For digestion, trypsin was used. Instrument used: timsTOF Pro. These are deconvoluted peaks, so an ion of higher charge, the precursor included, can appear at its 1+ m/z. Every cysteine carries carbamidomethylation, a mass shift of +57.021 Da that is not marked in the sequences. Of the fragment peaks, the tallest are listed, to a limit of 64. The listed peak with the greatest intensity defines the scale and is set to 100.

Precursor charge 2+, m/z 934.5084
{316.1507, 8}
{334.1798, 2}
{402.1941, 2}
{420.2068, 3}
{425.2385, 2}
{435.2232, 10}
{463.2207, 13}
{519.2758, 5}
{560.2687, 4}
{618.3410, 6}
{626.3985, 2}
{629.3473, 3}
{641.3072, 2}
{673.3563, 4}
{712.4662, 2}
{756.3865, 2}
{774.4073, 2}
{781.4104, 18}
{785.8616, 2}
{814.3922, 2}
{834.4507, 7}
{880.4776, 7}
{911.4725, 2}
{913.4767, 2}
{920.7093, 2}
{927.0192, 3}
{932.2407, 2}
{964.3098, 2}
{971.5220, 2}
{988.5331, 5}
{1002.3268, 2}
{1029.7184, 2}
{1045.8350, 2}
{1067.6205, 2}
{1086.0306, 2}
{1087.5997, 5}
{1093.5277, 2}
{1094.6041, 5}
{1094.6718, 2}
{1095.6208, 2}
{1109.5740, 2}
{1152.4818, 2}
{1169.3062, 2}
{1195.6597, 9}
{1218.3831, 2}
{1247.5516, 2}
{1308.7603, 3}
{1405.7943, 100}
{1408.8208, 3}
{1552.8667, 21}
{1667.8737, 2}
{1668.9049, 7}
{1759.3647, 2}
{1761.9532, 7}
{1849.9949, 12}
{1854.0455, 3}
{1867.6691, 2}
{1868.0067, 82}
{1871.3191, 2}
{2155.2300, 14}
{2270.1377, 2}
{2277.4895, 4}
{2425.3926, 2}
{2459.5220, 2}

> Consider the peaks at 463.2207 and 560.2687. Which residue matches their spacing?
The distance between the peaks is 97.0480, which fits the residue mass of proline (P), 97.0528.

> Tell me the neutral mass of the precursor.
Neutral mass: 1867.002 Da; formula: (m/z − 1.00728) × 2.

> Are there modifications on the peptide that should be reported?
Reportable modification: yes; hydroxyisobutyrylation on K8.

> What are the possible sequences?
  SIDFPLTK[hydroxyisobutyryl]VYVVEGSK, probability 0.90

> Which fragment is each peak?
316.1507 [b3], 402.1941 [y4-H2O], 420.2068 [y4], 435.2232 [a4], 463.2207 [b4], 519.2758 [y5], 560.2687 [b5], 618.3410 [y6], 673.3563 [b6], 756.3865 [b7-H2O], 774.4073 [b7], 781.4104 [y7], 834.4507 [y14(2+)], 880.4776 [y8], 971.5220 [b8-NH3], 988.5331 [b8], 1087.5997 [b9], 1094.6041 [y9], 1195.6597 [y10], 1308.7603 [y11], 1405.7943 [y12], 1552.8667 [y13], 1667.8737 [y14], 1868.0067 [precursor]

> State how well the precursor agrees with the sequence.
Computed m/z 934.5062, giving +2.3 ppm error.

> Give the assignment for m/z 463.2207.
The peak at m/z 463.2207 is assigned to b4, which represents the first 4 residues (SIDF), charge 1+.